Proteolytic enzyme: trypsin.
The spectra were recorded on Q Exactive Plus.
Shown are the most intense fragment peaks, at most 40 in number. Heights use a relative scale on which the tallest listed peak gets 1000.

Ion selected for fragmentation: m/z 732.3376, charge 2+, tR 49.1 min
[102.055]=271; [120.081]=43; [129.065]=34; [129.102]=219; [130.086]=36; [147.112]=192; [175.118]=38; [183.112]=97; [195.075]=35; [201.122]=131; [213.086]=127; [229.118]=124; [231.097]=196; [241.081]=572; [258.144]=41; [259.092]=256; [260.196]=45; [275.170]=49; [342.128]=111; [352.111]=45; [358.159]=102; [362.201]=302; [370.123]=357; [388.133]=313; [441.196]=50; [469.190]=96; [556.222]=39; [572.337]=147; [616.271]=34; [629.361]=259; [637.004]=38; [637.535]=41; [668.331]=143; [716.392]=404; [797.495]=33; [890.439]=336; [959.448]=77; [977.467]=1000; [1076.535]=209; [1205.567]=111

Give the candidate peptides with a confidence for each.
EEEVSC(+71.04)SGPLSQK
Posterior probability: 90%
Other contenders: none close

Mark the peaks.
147.11: y1
275.17: y2
362.20: y3
572.34: y5
629.36: y6
716.39: y7
890.44: y8
977.47: y9
1076.54: y10
1205.57: y11
259.09: b2
388.13: b3
129.10: y1-18
130.09: y1-17
258.14: y2-17
241.08: b2-18
370.12: b3-18
469.19: b4-18
556.22: b5-18
102.06: a1
231.10: a2
183.11: internal LS-18
201.12: internal LS
229.12: internal EV
358.16: internal EEV

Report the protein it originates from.
Anaphase-promoting complex subunit 5 (Anapc5, Q8BTZ4), residues 183 to 195.